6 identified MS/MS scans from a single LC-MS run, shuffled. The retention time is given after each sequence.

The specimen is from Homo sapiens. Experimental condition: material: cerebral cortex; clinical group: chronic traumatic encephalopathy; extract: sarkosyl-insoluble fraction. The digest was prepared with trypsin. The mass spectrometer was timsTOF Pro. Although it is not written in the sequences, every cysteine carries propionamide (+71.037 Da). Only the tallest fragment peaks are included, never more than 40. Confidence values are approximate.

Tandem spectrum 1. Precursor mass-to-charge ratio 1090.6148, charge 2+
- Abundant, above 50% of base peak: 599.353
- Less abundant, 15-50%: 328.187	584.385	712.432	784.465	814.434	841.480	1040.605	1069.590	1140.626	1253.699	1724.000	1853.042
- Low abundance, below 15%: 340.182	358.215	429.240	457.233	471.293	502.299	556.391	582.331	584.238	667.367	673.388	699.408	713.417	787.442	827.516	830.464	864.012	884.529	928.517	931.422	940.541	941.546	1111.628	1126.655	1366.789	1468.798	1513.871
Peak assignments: 328.187 = b(3) | 358.215 = int(PLF) | 457.233 = b(4) | 471.293 = int(PLFL) | 502.299 = y(4) | 582.331 = y(5)-NH3 | 584.385 = int(PLFLL) | 599.353 = y(5) | 667.367 = b(6) | 712.432 = y(6) | 814.434 = b(7) | 841.480 = y(7) | 940.541 = y(8) | 1040.605 = b(9) | 1069.590 = y(9) | 1111.628 = b(10) | 1140.626 = y(10) | 1253.699 = y(11) | 1366.789 = y(12) | 1468.798 = b(13) | 1513.871 = y(13) | 1724.000 = y(15) | 1853.042 = y(16)
Peptide call: DVIEPLFLLAEVEIPNIQK
Chance of being right: 99%
Eluted at 103.9 min

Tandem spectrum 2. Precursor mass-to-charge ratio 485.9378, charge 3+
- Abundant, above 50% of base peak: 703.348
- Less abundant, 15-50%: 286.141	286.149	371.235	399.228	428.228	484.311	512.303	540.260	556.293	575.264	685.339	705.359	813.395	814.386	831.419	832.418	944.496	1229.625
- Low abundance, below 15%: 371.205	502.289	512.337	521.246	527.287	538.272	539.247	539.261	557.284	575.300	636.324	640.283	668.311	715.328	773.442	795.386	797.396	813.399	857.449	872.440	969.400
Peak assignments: 286.141 = int(IGD) | 371.205 = y(3) | 399.228 = b(4) | 428.228 = y(4) | 484.311 = a(5) | 512.303 = b(5) | 538.272 = y(5)-H2O | 539.261 = y(5)-NH3 | 556.293 = y(5) | 685.339 = y(6)-H2O | 703.348 = y(6) | 813.399 = y(7)-H2O | 814.386 = y(7)-NH3 | 831.419 = y(7) | 832.418 = y(7) iso1 | 944.496 = y(8) | 1229.625 = y(11)
Peptide call: IIGDLLQFQGSHK
Chance of being right: 99%
Eluted at 59.0 min

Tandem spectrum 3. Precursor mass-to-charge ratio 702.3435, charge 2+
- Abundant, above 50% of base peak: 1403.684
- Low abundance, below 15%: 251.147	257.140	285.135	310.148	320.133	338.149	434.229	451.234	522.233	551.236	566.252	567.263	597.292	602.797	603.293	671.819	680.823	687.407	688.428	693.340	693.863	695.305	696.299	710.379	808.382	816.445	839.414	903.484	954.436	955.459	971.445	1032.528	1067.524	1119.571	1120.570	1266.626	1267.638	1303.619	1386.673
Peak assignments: 257.140 = a(2) | 285.135 = b(2) | 687.407 = y(6) | 693.340 = p-H2O^2+ | 816.445 = y(7) | 903.484 = y(8) | 1032.528 = y(9) | 1119.571 = y(10) | 1266.626 = y(11) | 1403.684 = p
Peptide call: HFSESEASQILR
Chance of being right: 90%
Eluted at 39.0 min

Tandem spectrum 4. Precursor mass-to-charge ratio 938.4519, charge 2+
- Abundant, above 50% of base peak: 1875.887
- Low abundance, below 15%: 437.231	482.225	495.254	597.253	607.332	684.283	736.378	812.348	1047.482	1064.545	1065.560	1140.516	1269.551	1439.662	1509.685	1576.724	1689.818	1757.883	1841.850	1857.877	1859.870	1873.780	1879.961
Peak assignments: 437.231 = b(3) | 482.225 = y(4) | 597.253 = y(5) | 607.332 = b(5) | 684.283 = y(6) | 736.378 = b(6) | 812.348 = y(7) | 1064.545 = b(9) | 1140.516 = y(10) | 1269.551 = y(11) | 1439.662 = y(13) | 1509.685 = b(13) | 1576.724 = y(14) | 1689.818 = y(15) | 1875.887 = p
Peptide call: WLHGLESQIQSDDYGK
Chance of being right: 99%
Eluted at 52.3 min

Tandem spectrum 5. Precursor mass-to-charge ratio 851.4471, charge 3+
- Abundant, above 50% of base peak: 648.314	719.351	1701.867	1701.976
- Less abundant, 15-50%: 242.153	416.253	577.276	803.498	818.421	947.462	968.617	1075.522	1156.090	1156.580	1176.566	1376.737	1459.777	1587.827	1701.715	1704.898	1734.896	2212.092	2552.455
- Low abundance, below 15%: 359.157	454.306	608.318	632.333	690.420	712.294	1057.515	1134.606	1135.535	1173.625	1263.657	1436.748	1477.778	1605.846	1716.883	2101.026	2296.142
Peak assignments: 242.153 = b(2) | 359.157 = int(TQE) | 454.306 = b(4) | 577.276 = y(4) | 632.333 = b(11)^2+ | 648.314 = y(5) | 719.351 = y(6) | 818.421 = y(7) | 947.462 = y(8) | 1057.515 = y(9)-H2O | 1075.522 = y(9) | 1134.606 = b(10) | 1156.090 = y(20)^2+ | 1176.566 = y(10) | 1263.657 = b(11) | 1376.737 = b(12) | 1459.777 = b(13)-H2O | 1477.778 = b(13) | 1587.827 = b(14)-H2O | 1605.846 = b(14) | 1716.883 = b(15)-H2O | 1734.896 = b(15) | 2212.092 = y(19)
Peptide call: LQVLELDHVSEITQEVAAEVCR
Chance of being right: 99%
Eluted at 97.5 min

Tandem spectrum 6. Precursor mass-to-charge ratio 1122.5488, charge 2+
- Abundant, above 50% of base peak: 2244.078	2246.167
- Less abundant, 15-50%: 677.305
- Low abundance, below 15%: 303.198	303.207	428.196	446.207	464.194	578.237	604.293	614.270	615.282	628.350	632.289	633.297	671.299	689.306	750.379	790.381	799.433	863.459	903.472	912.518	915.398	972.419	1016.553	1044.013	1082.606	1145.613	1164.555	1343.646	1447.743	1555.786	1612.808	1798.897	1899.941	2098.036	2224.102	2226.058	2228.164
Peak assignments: 428.196 = b(4)-H2O | 446.207 = b(4) | 464.194 = y(3) | 578.237 = y(4) | 614.270 = b(5)-H2O | 632.289 = b(5) | 671.299 = b(6)-H2O | 677.305 = y(5) | 689.306 = b(6) | 790.381 = y(6) | 903.472 = y(7) | 915.398 = b(8) | 972.419 = b(9) | 1016.553 = y(8) | 1555.786 = y(14) | 1612.808 = y(15) | 1798.897 = y(16) | 1899.941 = y(17) | 2244.078 = p
Peptide call: ASWTWGPEGQGAILLVNCDR
Chance of being right: 99%
Eluted at 86.3 min